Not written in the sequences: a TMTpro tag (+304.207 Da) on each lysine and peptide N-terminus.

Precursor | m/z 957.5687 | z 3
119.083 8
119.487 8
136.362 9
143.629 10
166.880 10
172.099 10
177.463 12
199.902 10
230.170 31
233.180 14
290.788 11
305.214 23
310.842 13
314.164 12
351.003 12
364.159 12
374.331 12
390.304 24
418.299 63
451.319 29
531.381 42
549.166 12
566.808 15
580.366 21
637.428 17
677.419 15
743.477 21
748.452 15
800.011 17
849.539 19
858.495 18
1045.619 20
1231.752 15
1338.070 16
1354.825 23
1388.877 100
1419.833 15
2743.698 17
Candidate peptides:
1) ILPNKVDPLVSLM(ox)M(ox)VEK [near certain]
Chemical formula: C111[13C]21H227N23[15N]6O35S2
Calculated monoisotopic mass: 2869.6842 Da
Intensity explained: 50%
Cleavages seen: 9 of 16
From protein: 26S proteasome regulatory subunit 8 (Psmc5, P62196)
Organism: Mus musculus
Precursor neutral mass: 2869.684 Da
Annotated peaks:
y1: 451.319
y2: 580.366
b1: 418.299
b2: 531.381
b6²⁺: 637.428
b7: 1388.877
b8²⁺: 743.477
b9²⁺: 800.011
b10²⁺: 849.539
a1: 390.304
cleaved tag: 305.214

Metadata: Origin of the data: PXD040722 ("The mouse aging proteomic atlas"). Source organism: Mus musculus. Conditions of this sample: strain: C57BL/6J; genotype: wild type; mixed in run: ages 6, 15, 24 and 30 months. enzyme=trypsin. Mass spectrometer: Orbitrap Fusion Lumos.